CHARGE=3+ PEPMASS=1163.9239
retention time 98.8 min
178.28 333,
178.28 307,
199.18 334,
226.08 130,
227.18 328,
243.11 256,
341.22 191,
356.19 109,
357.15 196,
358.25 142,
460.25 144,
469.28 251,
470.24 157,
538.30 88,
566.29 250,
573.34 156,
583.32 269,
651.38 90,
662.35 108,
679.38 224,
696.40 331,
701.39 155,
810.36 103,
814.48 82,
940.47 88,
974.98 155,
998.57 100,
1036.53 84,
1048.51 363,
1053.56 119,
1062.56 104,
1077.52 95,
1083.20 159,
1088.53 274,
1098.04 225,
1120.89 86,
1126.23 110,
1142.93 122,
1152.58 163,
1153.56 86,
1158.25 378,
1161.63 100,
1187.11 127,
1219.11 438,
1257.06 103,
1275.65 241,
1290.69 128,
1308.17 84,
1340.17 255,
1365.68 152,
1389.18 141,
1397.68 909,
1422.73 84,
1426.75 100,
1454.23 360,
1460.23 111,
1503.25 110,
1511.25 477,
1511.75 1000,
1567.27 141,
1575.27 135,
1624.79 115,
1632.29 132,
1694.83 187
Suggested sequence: ILNQNIDEIIEVFTEEYHQVTM[Oxidation]IQLNAQK, firm
Mass error: +0.0 ppm; Bond coverage: 19 of 28
What each peak is:
178.28 333 n/a,
178.28 307 n/a,
199.18 334 a2,
226.08 130 n/a,
227.18 328 b2,
243.11 256 int. NQ,
341.22 191 b3,
356.19 109 int. LNQ,
357.15 196 int. NQN,
358.25 142 n/a,
460.25 144 y4,
469.28 251 b4,
470.24 157 int. LNQN,
538.30 88 n/a,
566.29 250 b5-NH3,
573.34 156 y5,
583.32 269 b5,
651.38 90 n/a,
662.35 108 n/a,
679.38 224 b6-NH3,
696.40 331 b6,
701.39 155 y6,
810.36 103 n/a,
814.48 82 y7,
940.47 88 b8,
974.98 155 y16^2+,
998.57 100 y9-CH4SO,
1036.53 84 b9-NH3,
1048.51 363 y17^2+,
1053.56 119 b9,
1062.56 104 y9,
1077.52 95 n/a,
1083.20 159 n/a,
1088.53 274 y27^3+,
1098.04 225 y18^2+,
1120.89 86 n/a,
1126.23 110 y28^3+,
1142.93 122 n/a,
1152.58 163 n/a,
1153.56 86 y19-H2O^2+,
1158.25 378 precursor-NH3^3+,
1161.63 100 y10,
1187.11 127 y20-CH4SO^2+,
1219.11 438 y20^2+,
1257.06 103 n/a,
1275.65 241 y21^2+,
1290.69 128 n/a,
1308.17 84 y22-CH4SO^2+,
1340.17 255 y22^2+,
1365.68 152 y23-CH4SO^2+,
1389.18 141 y23-NH3^2+,
1397.68 909 y23^2+,
1422.73 84 n/a,
1426.75 100 y12,
1454.23 360 y24^2+,
1460.23 111 n/a,
1503.25 110 n/a,
1511.25 477 y25^2+,
1511.75 1000 y25^2+ iso1,
1567.27 141 n/a,
1575.27 135 y26^2+,
1624.79 115 n/a,
1632.29 132 y27^2+,
1694.83 187 n/a

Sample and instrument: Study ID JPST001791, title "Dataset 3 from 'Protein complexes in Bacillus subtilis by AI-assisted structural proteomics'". The sample comes from Bacillus subtilis subsp. subtilis str. 168. In-cell crosslinking mass spectrometry with the cleavable crosslinker DSSO was used to map protein-protein interactions in Bacillus subtilis. For this dataset the soluble proteome of crosslinked cells was separated by protein size exclusion chromatography into pools, each digested, with crosslinked peptides enriched and fractionated by cation exchange and peptide size exclusion chromatography before LC-MS; results were used to validate AlphaFold-Multimer models. Digestion: trypsin. The mass spectrometer was Orbitrap Fusion Lumos.